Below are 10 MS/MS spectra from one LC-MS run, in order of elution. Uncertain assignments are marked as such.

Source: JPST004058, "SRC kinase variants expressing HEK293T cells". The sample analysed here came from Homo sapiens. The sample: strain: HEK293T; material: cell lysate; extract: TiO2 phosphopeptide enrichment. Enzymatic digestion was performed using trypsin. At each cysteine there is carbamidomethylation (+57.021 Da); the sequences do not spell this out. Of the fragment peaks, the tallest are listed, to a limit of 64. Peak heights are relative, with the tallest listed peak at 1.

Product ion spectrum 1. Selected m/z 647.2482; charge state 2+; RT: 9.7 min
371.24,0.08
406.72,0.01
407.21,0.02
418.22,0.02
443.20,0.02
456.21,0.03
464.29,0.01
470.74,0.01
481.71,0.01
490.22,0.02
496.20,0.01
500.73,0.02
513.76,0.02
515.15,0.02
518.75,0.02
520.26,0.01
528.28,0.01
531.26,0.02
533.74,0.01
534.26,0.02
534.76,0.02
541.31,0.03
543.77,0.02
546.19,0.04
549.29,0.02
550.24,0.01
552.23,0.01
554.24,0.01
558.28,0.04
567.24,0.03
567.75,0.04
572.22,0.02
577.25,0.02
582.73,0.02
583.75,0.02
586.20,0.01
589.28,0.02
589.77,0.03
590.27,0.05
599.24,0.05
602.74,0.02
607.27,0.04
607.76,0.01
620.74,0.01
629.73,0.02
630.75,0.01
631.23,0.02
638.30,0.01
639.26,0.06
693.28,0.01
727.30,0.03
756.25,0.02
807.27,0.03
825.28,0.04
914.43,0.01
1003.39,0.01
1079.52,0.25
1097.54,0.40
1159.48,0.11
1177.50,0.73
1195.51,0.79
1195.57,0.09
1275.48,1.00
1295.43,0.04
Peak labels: [(371.24, "y3"), (582.73, "y9^2"), (756.25, "b6"), (541.31, "y5-H3PO4"), (406.72, "y7-H3PO4^2"), (490.22, "y8-H3PO4^2"), (533.74, "y9-H3PO4^2"), (825.28, "b7-H3PO4")]
Best hit: ESS[+79.9663]RDTS[+79.9663]PVR (0.75); or ES[+79.9663]SRDTS[+79.9663]PVR (0.10)
These differ only in where the modification sits.

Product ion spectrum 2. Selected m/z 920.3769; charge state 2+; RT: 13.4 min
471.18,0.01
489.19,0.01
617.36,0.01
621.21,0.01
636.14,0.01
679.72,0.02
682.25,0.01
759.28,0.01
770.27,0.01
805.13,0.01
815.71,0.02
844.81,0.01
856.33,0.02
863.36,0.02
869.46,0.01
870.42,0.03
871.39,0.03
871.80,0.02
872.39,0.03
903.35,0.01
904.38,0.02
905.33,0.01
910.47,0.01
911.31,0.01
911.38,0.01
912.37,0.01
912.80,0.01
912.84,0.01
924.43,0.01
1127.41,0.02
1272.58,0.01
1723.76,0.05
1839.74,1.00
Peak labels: [(869.46, "y8"), (489.19, "b5"), (1127.41, "b10"), (471.18, "b5-H2O"), (871.39, "precursor-H3PO4^2"), (911.38, "precursor-H2O^2"), (1839.74, "precursor")]
Best hit: DSQSAS[+79.9663]GEERPPEADGK (0.45); or DS[+79.9663]QSASGEERPPEADGK (0.05); or DSQS[+79.9663]ASGEERPPEADGK (0.05)
These differ only in where the modification sits.

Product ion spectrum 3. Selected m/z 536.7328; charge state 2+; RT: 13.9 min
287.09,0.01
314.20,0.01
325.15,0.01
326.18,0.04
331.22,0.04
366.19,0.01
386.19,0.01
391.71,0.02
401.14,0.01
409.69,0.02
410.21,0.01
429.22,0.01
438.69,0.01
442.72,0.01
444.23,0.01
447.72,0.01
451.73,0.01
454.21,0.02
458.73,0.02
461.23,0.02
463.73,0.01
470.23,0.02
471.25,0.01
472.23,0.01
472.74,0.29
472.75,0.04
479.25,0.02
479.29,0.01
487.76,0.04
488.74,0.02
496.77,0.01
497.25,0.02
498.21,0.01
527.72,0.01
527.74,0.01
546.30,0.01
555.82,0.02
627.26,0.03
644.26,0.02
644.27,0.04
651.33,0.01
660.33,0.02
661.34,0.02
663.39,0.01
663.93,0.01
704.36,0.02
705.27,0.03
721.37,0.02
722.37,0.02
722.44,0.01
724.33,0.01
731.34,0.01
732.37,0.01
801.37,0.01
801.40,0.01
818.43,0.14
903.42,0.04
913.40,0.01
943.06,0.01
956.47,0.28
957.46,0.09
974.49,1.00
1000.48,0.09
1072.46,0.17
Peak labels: [(331.22, "y2"), (721.37, "y6"), (818.43, "y7"), (429.22, "y3-NH3"), (704.36, "y6-NH3"), (801.40, "y7-NH3"), (444.23, "y8-H3PO4^2"), (325.15, "b4-H3PO4"), (644.27, "b7-H3PO4"), (527.72, "precursor-H2O^2"), (1072.46, "precursor")]
Best hit: SS[+79.9663]PAFGDRR (0.85)
PTMs: phosphorylation on S2

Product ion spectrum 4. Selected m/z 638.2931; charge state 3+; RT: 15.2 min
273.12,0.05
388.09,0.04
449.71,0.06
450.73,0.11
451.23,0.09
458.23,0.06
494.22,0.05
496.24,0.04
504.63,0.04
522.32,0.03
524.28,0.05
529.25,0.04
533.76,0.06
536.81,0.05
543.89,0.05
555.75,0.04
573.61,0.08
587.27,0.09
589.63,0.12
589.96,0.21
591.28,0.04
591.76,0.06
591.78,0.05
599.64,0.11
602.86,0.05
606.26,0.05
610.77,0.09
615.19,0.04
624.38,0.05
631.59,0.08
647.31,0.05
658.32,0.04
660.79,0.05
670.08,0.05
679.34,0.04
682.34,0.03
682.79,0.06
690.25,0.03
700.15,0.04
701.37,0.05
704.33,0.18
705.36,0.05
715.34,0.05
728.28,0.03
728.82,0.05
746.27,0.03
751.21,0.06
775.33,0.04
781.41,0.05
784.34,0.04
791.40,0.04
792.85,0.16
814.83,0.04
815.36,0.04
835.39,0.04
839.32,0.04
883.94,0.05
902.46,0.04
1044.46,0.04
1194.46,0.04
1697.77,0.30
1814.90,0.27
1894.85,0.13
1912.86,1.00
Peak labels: [(647.31, "y7"), (704.33, "y8"), (450.73, "y10^2"), (591.76, "y12^2"), (728.82, "y14^2"), (792.85, "y16^2"), (1697.77, "y17"), (784.34, "y16-NH3^2"), (682.79, "b13-NH3^2"), (1912.86, "precursor")]
Best hit: SQLGAHHTT[+79.9663]PVGDGAAGTR (0.70); or SQLGAHHT[+79.9663]TPVGDGAAGTR (0.25)
These differ only in where the modification sits.

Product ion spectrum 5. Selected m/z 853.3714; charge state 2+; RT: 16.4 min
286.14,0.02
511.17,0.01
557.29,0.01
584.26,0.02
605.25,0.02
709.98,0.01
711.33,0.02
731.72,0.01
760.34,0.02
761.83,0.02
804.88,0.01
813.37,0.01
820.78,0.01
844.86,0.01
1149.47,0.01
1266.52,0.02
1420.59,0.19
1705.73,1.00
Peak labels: [(557.29, "y5"), (605.25, "y11^2"), (1266.52, "y12"), (1420.59, "y14"), (760.34, "y15^2"), (286.14, "b3"), (844.86, "precursor-NH3^2"), (1705.73, "precursor")]
Best hit: GEVPGGSAHY[+79.9663]GGPSPEK (0.75); or GEVPGGS[+79.9663]AHYGGPSPEK (0.10)
These differ only in where the modification sits.

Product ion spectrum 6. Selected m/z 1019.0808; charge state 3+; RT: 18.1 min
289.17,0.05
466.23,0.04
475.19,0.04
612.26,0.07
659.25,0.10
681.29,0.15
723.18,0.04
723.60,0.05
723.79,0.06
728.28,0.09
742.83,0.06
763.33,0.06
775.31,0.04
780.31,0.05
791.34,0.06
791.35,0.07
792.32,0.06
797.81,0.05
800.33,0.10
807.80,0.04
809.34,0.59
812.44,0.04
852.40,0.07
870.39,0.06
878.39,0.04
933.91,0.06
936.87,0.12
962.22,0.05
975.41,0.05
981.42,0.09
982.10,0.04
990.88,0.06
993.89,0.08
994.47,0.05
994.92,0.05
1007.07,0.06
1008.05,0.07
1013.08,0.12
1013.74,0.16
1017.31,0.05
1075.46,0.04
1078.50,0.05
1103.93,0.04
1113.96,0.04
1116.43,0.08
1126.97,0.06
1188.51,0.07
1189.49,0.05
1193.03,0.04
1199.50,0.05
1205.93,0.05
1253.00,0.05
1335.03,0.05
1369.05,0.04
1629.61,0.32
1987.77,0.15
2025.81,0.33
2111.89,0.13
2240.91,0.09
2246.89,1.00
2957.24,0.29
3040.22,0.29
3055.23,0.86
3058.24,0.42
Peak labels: [(728.28, "y7"), (659.25, "y12^2"), (936.87, "y17^2"), (993.89, "y18^2"), (2246.89, "y20"), (681.29, "b6"), (809.34, "b7"), (2111.89, "b18"), (791.34, "b7-H2O"), (792.32, "b7-NH3"), (1013.08, "precursor-H2O^3"), (3055.23, "precursor")]
Best hit: QSSYSQQPYNNQGQQQNMESS[+79.9663]GSQGGR (0.50); or QSSYSQQPYNNQGQQQNMESSGS[+79.9663]QGGR (0.35); or QSSYSQQPYNNQGQQQNMES[+79.9663]SGSQGGR (0.05)
These differ only in where the modification sits.

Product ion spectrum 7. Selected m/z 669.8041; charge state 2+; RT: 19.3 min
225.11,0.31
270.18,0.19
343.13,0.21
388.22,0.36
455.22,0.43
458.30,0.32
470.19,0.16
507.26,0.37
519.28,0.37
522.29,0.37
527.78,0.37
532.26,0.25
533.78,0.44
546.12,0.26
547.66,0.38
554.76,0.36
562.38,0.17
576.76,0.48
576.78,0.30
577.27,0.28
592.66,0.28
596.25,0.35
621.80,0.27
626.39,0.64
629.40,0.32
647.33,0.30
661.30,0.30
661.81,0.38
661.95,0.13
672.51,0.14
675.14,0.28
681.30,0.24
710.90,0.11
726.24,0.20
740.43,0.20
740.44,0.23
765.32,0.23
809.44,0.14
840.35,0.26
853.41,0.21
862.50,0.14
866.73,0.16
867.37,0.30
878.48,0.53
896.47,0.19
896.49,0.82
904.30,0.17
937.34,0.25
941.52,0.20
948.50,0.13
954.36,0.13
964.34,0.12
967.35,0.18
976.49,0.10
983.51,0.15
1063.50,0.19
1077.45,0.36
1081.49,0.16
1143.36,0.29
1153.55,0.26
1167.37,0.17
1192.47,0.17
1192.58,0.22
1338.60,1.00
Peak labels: [(458.30, "y4"), (626.39, "y6"), (740.43, "y7"), (1081.49, "y10"), (576.78, "y11^2"), (1192.47, "b12"), (809.44, "y8-H3PO4"), (896.49, "y9-H3PO4"), (983.51, "y10-H3PO4"), (1063.50, "y10-H2O"), (527.78, "y11-H3PO4^2"), (964.34, "b10-H2O"), (661.30, "precursor-NH3^2"), (1338.60, "precursor")]
Best hit: GEASSS[+79.9663]NPATPIK (0.80); or GEASS[+79.9663]SNPATPIK (0.15); or GEAS[+79.9663]SSNPATPIK (0.05)
These differ only in where the modification sits.

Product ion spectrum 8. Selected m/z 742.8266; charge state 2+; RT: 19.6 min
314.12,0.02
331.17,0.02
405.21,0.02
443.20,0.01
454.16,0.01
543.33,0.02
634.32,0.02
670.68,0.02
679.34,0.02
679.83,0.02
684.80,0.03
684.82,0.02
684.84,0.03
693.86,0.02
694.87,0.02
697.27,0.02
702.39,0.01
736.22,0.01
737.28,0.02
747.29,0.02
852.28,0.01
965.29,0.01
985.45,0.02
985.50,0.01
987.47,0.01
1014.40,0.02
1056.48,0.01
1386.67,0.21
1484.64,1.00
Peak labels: [(543.33, "y5"), (987.47, "y9"), (331.17, "b3"), (1056.48, "y10-H3PO4"), (1484.64, "precursor")]
Best hit: RSSS[+79.9663]EDAESLAPR (0.70); or RS[+79.9663]SSEDAESLAPR (0.10); or RSS[+79.9663]SEDAESLAPR (0.10)
These differ only in where the modification sits.

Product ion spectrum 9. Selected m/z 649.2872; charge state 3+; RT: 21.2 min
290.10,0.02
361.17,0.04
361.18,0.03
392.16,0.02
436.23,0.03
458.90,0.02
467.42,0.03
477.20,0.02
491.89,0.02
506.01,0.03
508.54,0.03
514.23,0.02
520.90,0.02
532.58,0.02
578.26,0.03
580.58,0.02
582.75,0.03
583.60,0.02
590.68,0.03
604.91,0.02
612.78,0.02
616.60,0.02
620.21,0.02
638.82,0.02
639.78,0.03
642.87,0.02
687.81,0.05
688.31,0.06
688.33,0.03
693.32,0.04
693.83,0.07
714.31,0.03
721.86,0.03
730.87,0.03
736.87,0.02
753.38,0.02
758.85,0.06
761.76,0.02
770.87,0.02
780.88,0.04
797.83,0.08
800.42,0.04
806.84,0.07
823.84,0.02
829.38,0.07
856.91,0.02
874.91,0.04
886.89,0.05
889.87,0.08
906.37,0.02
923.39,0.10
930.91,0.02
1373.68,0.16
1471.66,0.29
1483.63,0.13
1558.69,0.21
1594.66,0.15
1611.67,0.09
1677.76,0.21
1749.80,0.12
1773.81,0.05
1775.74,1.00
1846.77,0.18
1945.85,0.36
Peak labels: [(800.42, "y8"), (612.78, "y11^2"), (1483.63, "y14"), (806.84, "y15^2"), (1775.74, "y16"), (1846.77, "y17"), (693.32, "y14-H3PO4^2"), (1594.66, "y15-H2O"), (797.83, "y15-H2O^2"), (1677.76, "y16-H3PO4"), (874.91, "y17-H3PO4^2")]
Best hit: VAYEGSDS[+79.9663]EKGEGAEPLK (0.85); or VAYEGS[+79.9663]DSEKGEGAEPLK (0.05)
These differ only in where the modification sits.
PTMs: phosphorylation on S8

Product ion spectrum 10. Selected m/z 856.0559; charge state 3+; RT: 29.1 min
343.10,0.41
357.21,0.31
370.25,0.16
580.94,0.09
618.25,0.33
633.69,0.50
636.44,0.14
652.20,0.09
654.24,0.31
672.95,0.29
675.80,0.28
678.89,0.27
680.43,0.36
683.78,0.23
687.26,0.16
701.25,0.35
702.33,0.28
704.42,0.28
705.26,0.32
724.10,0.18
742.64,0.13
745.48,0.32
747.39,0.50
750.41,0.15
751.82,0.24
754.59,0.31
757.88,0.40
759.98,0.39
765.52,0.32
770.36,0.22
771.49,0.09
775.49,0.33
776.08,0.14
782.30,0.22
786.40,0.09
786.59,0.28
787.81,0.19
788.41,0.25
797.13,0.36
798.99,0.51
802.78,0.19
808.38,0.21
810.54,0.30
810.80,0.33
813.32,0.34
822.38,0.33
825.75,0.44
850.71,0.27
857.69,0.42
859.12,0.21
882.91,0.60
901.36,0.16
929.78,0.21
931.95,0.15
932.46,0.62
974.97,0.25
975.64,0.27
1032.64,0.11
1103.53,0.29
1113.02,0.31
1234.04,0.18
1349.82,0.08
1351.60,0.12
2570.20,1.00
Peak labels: [(357.21, "y6^2"), (770.36, "y16^2"), (882.91, "y19^2"), (974.97, "y21^2"), (1234.04, "y24^2"), (343.10, "b2"), (705.26, "b5"), (1103.53, "y23-H2O^2"), (687.26, "b5-H2O")]
Best hit: VY[+79.9663]FQSPPGAAGEGPGGADDEGPVRR (0.90)
PTMs: phosphorylation on Y2